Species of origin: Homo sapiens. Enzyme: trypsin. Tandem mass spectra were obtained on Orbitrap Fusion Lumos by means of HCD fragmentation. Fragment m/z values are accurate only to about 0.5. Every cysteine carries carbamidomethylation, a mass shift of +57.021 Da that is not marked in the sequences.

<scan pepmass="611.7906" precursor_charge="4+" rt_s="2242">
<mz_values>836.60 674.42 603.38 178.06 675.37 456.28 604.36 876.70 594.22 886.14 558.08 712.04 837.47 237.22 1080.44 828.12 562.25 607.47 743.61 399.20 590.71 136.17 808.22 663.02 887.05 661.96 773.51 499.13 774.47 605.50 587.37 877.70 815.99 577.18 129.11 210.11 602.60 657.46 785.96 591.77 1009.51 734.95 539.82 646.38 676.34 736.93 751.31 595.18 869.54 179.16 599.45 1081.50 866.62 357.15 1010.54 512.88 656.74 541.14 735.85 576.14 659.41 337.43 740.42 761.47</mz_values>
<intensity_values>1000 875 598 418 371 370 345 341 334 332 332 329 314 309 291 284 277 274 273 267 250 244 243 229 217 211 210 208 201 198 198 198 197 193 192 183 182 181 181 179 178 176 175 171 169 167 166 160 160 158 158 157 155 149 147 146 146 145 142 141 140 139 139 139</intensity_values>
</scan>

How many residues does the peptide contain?
21 residues.

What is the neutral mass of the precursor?
2443.133 Da, the result of (m/z minus 1.00728) times 4.

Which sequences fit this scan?
  RALDFAVGEYNKASNDMYHSR - 0.99

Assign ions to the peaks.
129.11: a_1, 136.17: Imm-Y, 210.11: b_2-H2O, 399.20: y_3, 456.28: b_4, 558.08: y_14(3+), 562.25: y_4, 603.38: b_5, 607.47: prec-H2O(4+), 646.38: a_6, 661.96: y_11(2+), 674.42: b_6, 675.37: b_6 iso1, 743.61: y_12(2+), 773.51: b_7, 808.22: y_6 or y_13(2+), 836.60: y_14(2+), 876.70: b_16(2+), 886.14: y_15(2+), 1009.51: y_8, 1080.44: y_9, 1081.50: y_9 iso1

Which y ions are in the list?
y3, y4, y8, y9, y11, y12, y14 and y15.